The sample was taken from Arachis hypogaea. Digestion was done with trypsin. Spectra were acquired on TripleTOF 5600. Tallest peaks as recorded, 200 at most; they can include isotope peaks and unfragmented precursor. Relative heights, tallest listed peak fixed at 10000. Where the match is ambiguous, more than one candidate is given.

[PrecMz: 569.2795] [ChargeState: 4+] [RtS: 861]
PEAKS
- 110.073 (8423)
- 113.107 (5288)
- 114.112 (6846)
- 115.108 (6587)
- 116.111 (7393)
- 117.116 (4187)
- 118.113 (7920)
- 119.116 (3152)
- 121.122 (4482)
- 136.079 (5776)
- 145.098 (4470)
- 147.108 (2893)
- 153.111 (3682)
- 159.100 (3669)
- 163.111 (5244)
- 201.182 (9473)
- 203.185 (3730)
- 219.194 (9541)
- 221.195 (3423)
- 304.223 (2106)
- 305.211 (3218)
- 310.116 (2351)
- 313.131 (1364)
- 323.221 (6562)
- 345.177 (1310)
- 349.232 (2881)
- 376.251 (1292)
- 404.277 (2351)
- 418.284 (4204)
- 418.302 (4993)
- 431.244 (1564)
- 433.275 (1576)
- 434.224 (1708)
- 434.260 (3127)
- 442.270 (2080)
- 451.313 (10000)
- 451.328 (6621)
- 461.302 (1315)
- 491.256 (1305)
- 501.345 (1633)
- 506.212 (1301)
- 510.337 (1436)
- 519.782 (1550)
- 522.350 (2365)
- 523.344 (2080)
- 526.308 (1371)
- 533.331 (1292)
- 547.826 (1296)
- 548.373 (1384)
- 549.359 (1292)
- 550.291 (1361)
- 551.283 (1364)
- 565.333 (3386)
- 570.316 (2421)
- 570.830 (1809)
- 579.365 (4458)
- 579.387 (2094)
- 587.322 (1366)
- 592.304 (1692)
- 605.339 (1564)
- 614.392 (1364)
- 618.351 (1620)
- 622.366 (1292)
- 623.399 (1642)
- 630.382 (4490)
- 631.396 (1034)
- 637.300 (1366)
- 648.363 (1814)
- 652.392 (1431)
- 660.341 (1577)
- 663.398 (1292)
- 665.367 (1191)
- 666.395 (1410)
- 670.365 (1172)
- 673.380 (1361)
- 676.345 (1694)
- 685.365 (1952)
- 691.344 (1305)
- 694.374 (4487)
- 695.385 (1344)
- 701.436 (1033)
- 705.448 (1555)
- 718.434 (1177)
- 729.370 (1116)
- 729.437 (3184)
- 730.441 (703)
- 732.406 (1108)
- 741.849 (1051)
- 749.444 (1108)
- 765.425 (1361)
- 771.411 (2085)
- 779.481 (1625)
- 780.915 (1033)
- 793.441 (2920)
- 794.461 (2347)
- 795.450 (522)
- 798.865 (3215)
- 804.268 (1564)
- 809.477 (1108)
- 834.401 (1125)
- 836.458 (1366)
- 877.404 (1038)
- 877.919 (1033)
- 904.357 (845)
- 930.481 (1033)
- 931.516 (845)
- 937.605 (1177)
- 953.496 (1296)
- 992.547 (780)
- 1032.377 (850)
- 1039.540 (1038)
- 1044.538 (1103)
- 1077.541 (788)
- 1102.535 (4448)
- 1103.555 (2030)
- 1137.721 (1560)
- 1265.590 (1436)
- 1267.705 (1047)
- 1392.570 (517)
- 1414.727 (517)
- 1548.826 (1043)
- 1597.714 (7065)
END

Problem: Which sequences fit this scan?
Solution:
* (itraq8)-LM(ox)EVHGDYSEDVGAK(itraq8) | 99%

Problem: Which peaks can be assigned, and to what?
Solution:
ion	m/z
y1	451.313
imm H	110.073
reporter ion	118.113
reporter ion	116.111
reporter ion	114.112
reporter ion	115.108
reporter ion	113.107
b1	418.302
b3	694.374
reporter ion	121.122
b7	1102.535
reporter ion	117.116
b2	565.333
cleaved tag	305.211
b11^2	798.865
reporter ion	119.116
b4	793.441
y2	522.350
y3	579.387
b8	1265.590

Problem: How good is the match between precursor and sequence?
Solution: Compared with the calculated m/z (569.2938), the error amounts to -25.0 ppm.

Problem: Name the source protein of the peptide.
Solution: Small ribosomal subunit protein eS1 (Ahy_B09g100152, A0A444XVW0), residues 228 to 242 (not unique: other genes encoding it, 1).

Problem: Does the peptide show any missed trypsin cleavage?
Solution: Count: 0.

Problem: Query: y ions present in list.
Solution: y1, y2 and y3.